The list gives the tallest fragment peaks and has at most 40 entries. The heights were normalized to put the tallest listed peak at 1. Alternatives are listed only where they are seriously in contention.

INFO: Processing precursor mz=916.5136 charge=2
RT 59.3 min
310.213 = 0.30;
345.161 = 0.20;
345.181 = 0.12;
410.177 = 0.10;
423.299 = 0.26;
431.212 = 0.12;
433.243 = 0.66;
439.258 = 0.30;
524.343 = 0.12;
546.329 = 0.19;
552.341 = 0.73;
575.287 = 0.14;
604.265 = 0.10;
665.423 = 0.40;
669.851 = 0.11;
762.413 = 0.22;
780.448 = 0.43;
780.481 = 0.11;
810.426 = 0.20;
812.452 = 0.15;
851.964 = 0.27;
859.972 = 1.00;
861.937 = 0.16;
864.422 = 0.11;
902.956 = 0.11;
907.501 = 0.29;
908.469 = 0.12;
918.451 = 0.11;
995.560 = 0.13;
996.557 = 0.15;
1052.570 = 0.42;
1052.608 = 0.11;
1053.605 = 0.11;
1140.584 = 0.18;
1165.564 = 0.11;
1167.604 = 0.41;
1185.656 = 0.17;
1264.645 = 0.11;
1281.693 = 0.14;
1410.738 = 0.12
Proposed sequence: IPVLEIDGGKYTIAQSK
How sure: near certain
Molecular formula: C83H138N20O26
Theoretical neutral mass: 1831.0091 Da
Backbone bonds with an ion: 11 of 16
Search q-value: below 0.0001
Measured neutral mass: 1831.013 Da
Stretches of unproven order: P2-V3, G9-K10, A14-K17
Ion assignments: 310.213 (b3) | 345.181 (y3-NH3) | 423.299 (b4) | 433.243 (y4) | 439.258 (int(PVLE)) | 524.343 (a5) | 546.329 (y5) | 552.341 (b5) | 665.423 (b6) | 780.448 (b7) | 810.426 (y7) | 859.972 (y16^2) | 907.501 (parent-H2O^2) | 995.560 (y9) | 996.557 (y9+i) | 1052.570 (y10) | 1167.604 (y11) | 1185.656 (b11)

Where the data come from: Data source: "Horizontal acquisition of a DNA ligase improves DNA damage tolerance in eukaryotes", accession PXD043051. Species sampled: Adineta vaga. Conditions of this sample: material: whole animal soluble protein extract. Peptides were generated by digestion with trypsin. Data were collected on timsTOF Pro.